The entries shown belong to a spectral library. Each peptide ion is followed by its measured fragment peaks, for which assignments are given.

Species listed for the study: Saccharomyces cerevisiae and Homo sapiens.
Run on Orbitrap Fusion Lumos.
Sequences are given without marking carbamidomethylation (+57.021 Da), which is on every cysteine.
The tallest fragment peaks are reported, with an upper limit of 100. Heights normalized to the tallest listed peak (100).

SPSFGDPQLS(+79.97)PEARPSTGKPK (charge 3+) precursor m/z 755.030
> 157.098 32.7 "a2"
> 167.082 4.0 "b2-H2O"
> 175.120 3.4
> 178.263 3.6
> 178.277 3.7
> 185.093 31.7 "b2"
> 186.124 2.9 "int. GK"
> 201.124 2.8
> 207.113 12.3 "int. SF-CO"
> 226.119 14.6 "int. PQ"
> 226.156 17.2 "y2-H2O"
> 235.109 6.1 "int. SF"
> 244.166 47.4 "y2"
> 254.114 19.8 "b3-H2O"
> 272.125 15.5 "b3"
> 272.172 4.0
> 314.152 2.8
> 339.203 3.5 "int. PQL"
> 369.226 8.4
> 373.188 5.3
> 391.199 10.4 "a4"
> 401.183 8.8 "b4-H2O"
> 407.158 3.7 "int. SFGD"
> 408.225 7.6
> 419.194 6.5 "b4"
> 458.206 2.9 "b5-H2O"
> 471.286 2.8 "y9^2+"
> 476.216 3.1 "b5"
> 504.210 11.7 "int. PSFGD"
> 525.631 3.9
> 535.301 6.3
> 555.240 2.8
> 558.625 2.8
> 573.233 6.5 "b6-H2O"
> 584.331 18.4 "y11^2+"
> 591.244 22.9 "b6"
> 592.323 9.3
> 618.841 3.2 "y12-H3PO4^2+"
> 619.343 4.9
> 634.331 3.0
> 657.697 10.2
> 663.699 4.7
> 666.359 8.7
> 666.863 9.9
> 673.891 4.0
> 675.381 11.1 "y13-H3PO4^2+"
> 676.014 3.9
> 684.350 3.5
> 690.358 15.5
> 693.363 8.1
> 696.357 5.6
> 698.396 3.9
> 705.894 3.6
> 714.416 8.3 "y7"
> 714.888 4.4
> 716.369 3.3
> 716.704 6.8
> 718.893 2.8
> 719.396 3.8
> 722.371 12.4 "prec-H3PO4^3+"
> 723.026 16.5
> 723.349 15.9
> 723.890 7.3
> 726.024 5.0 "y20^3+"
> 729.017 3.8
> 739.915 3.1
> 767.880 3.5
> 770.420 4.1
> 778.932 9.0
> 787.938 100.0 "y15-H3PO4^2+"
> 796.945 3.0
> 827.920 4.8 "y15-H2O^2+"
> 836.927 30.8 "y15^2+"
> 845.451 7.1 "y16-H3PO4^2+"
> 845.953 8.7 "y16-H3PO4^2+ M+1"
> 857.498 2.9
> 864.959 3.6
> 873.964 25.6 "y17-H3PO4^2+"
> 900.402 9.3
> 922.952 7.5 "y17^2+"
> 924.492 12.3
> 941.558 4.0 "y9"
> 947.500 11.5 "y18-H3PO4^2+"
> 982.512 3.2
> 991.014 19.4 "y19-H3PO4^2+"
> 993.510 5.6
> 996.483 6.8 "y18^2+"
> 998.456 3.8 "b10-H3PO4"
> 1040.005 4.2 "y19^2+"
> 1074.464 3.4
> 1106.598 6.6
> 1149.644 2.9 "y11-H2O"
> 1167.651 11.5 "y11"
> 1220.640 2.8
> 1236.673 5.2 "y12-H3PO4"
> 1331.706 17.6
> 1333.734 3.2
> 1349.747 11.8 "y13-H3PO4"
> 1429.680 3.8
> 1503.763 4.0
Confidence: 99%

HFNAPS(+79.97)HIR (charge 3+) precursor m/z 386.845
> 110.072 100.0 "imm H"
> 112.087 10.9 "imm R-NH3"
> 115.087 8.7
> 116.071 5.7
> 120.081 25.8 "imm F"
> 129.056 7.2
> 129.103 31.5
> 136.076 9.4
> 149.045 18.2
> 153.494 6.3
> 158.093 14.9 "y1-NH3"
> 158.790 6.5
> 167.056 27.3
> 167.082 9.3
> 169.098 6.9
> 170.382 6.2
> 172.407 6.7
> 175.119 61.8 "y1"
> 178.278 16.4
> 184.253 6.9
> 195.076 8.4
> 195.814 8.0
> 213.135 7.9 "y3^2+"
> 214.781 8.0
> 220.862 8.9
> 225.044 18.6
> 227.040 7.7
> 247.645 10.7 "y4-H3PO4^2+"
> 250.119 56.8
> 257.140 14.2 "a2"
> 259.120 20.3
> 259.634 10.3
> 262.118 17.2
> 272.173 11.4
> 278.114 24.5
> 285.135 19.8 "b2"
> 286.944 7.9
> 287.008 15.7
> 287.114 11.3
> 288.205 9.8 "y2"
> 293.174 8.7
> 299.063 46.4
> 310.682 9.8
> 330.091 9.4
> 351.114 21.6
> 354.002 8.4
> 354.187 17.2 "prec-H3PO4^3+"
> 354.522 24.3
> 369.069 53.0
> 369.124 9.9
> 381.166 20.1
> 399.180 16.0 "b3"
> 453.734 8.7
> 470.217 13.9 "b4"
> 485.252 52.0
> 494.285 30.8 "y4-H3PO4"
> 522.278 21.1
> 591.341 36.3 "y5-H3PO4"
> 600.087 11.5
> 642.357 16.4
> 723.960 10.2
Confidence: 99%

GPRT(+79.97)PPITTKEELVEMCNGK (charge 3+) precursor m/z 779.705
> 171.150 24.6
> 175.119 13.2
> 175.251 6.8
> 183.149 10.6 "int. PI-CO"
> 185.046 7.3
> 195.114 11.8 "int. PP"
> 201.124 9.4
> 204.135 23.8 "y2"
> 211.144 7.5 "int. PI"
> 215.140 17.9 "int. IT"
> 230.151 21.9 "int. TK"
> 240.134 9.1
> 241.082 11.6
> 243.135 11.6 "int. EL"
> 244.166 8.6
> 260.197 8.2
> 261.010 8.9
> 268.166 14.5
> 283.140 10.4
> 287.758 8.6
> 294.668 10.1 "b6-H3PO4^2+"
> 298.140 9.5
> 300.385 9.2
> 308.891 8.5
> 311.184 10.3 "b3"
> 314.172 17.7
> 318.178 16.0 "y3"
> 346.177 8.3
> 346.619 8.4
> 360.847 10.2
> 386.202 9.7
> 394.221 100.0 "b4-H3PO4"
> 461.182 23.1 "y4-NH3"
> 478.209 32.3 "y4"
> 492.198 46.7 "b4"
> 513.271 17.0
> 537.801 13.6
> 565.295 10.3 "b10^2+"
> 567.314 11.0
> 571.816 9.8
> 580.829 22.8 "b11-H3PO4^2+"
> 609.250 37.0 "y5"
> 620.813 10.8 "b11-H2O^2+"
> 621.306 10.0 "b11-NH3^2+"
> 629.818 22.8 "b11^2+"
> 639.277 10.7
> 645.346 11.1 "b12-H3PO4^2+"
> 668.812 12.3 "y11^2+"
> 682.316 16.5
> 682.387 30.2
> 692.880 24.9
> 693.383 30.3
> 694.338 15.5 "b12^2+"
> 698.335 10.6
> 701.885 29.3 "b13-H3PO4^2+"
> 731.391 42.0
> 738.293 62.7 "y6"
> 741.378 14.0
> 747.043 22.7 "prec-H3PO4^3+"
> 747.382 49.8 "prec-H3PO4^3+ M+1"
> 750.362 15.6
> 750.878 13.8 "b13^2+"
> 753.049 13.1
> 753.386 33.8
> 771.385 18.1 "a7"
> 774.031 15.0 "prec-NH3^3+"
> 785.916 19.7
> 799.386 33.8 "b7"
> 802.451 11.5 "b8-H3PO4"
> 837.361 54.8 "y7"
> 865.927 10.0 "y15-H2O^2+"
> 877.949 25.5
> 882.428 21.1 "b8-H2O"
> 883.334 12.4
> 886.950 19.7
> 903.508 20.4 "b9-H3PO4"
> 923.463 38.7 "y16^2+"
> 950.448 51.2 "y8"
> 964.867 19.1
> 965.455 14.4
> 983.474 15.2 "b9-H2O"
> 986.498 12.8
> 987.503 22.4
> 1001.490 14.0 "b9"
> 1022.379 65.3
> 1071.919 16.6
> 1079.492 24.4 "y9"
> 1190.524 13.1 "y10-H2O"
> 1208.531 60.6 "y10"
> 1538.731 17.1 "y13"
Confidence: 99%